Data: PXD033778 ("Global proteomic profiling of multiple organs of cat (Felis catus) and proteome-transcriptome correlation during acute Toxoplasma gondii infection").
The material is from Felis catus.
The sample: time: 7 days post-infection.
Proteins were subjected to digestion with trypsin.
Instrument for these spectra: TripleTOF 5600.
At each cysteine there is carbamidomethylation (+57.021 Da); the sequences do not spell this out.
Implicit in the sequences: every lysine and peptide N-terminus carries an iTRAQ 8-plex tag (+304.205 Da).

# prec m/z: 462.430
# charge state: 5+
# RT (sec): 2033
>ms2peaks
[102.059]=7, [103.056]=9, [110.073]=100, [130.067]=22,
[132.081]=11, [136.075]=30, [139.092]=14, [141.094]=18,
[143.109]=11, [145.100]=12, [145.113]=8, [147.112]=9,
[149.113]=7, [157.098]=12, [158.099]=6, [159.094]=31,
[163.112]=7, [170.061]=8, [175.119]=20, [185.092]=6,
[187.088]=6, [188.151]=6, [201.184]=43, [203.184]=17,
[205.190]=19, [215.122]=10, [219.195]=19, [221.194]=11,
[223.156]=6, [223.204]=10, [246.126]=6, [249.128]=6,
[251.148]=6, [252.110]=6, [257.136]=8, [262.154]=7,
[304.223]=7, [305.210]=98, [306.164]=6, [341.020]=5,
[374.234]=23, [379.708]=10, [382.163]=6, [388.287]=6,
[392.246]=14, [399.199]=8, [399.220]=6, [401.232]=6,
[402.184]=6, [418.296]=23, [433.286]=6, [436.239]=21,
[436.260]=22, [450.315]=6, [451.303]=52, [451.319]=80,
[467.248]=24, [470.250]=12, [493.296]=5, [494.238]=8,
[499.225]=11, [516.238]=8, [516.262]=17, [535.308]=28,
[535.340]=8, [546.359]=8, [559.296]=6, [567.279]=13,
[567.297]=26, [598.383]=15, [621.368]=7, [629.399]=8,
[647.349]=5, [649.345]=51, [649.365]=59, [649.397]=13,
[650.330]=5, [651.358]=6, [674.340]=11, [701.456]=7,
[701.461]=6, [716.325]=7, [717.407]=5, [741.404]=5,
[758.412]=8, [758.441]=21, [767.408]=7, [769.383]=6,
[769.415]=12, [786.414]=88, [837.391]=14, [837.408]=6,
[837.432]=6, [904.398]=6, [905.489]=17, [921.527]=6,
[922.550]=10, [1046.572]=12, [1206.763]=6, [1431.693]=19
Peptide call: SPSWDPFRDWYPAHSR (prob. 90%)
Modified residues: only the fixed ones
Formula: C100[13C]7H146N29[15N]O28
Bonds covered: 7 of 15
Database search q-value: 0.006
Annotation: 110.073 immonium H, 159.094 immonium W, 136.075 immonium Y, 567.297 y5, 175.119 y1, 1431.693 y11, 392.246 b1, 470.250 y4, 516.238 y8(2+), 262.154 y2